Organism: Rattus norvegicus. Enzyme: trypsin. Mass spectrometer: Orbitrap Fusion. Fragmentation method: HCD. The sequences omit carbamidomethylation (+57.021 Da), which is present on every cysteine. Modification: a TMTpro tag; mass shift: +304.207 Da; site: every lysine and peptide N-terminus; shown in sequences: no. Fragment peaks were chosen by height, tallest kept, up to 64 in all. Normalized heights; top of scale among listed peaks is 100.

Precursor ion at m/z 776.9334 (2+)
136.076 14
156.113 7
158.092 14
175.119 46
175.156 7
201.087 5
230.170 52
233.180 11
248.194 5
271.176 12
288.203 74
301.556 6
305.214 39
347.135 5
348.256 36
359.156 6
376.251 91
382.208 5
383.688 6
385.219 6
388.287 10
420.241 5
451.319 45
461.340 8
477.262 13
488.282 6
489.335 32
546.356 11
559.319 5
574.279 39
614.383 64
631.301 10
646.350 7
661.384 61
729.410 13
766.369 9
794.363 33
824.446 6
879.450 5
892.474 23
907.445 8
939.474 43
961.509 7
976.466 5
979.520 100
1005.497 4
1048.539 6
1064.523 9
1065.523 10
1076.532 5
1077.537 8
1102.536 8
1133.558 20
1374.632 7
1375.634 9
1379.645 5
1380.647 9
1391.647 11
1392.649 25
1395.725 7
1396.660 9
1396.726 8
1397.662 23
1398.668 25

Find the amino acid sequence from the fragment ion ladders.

The precursor has m/z 776.9334 and charge 2+, which gives a neutral mass of 1551.852 Da.

y series, reading in from the C-terminus, initial value water plus a proton (19.018):
y1 451.319: +432.301 = K(+304.21)
y2 614.383: +163.064 = Y
y3 729.410: +115.027 = D
y4 892.474: +163.064 = Y
y6 1064.523: +172.049 = perhaps D + G (order unknown)
Remaining mass between the last y ion and MH+: 488.34 = perhaps A + L/I, after taking off the terminal +304.21 (order unknown)

Here is the b series, read from the N-terminus and starting from a proton (1.007):
b1 376.251: +375.244 = A with the terminal +304.21
b2 489.335: +113.084 = L/I
b3 546.356: +57.021 = G
b4 661.384: +115.028 = D
b5 824.446: +163.062 = Y
b6 939.474: +115.028 = D
b7 1102.536: +163.062 = Y
The gap from the last b ion to the whole peptide (MH+, less water) is 432.31, which corresponds to K(+304.21)

The matched peptide is ALGDYDYK, calculated mass 1551.843 Da. The masses do not tell L from I, so that choice is not read from the ladders.

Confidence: very likely, 90%
Peak identities: 136.076: imm. Y; 305.214: cleaved tag; 348.256: a1; 376.251: b1; 451.319: y1; 461.340: a2; 489.335: b2; 546.356: b3; 614.383: y2; 661.384: b4; 729.410: y3; 824.446: b5; 892.474: y4; 939.474: b6; 1064.523: y6; 1065.523: y6 13C; 1102.536: b7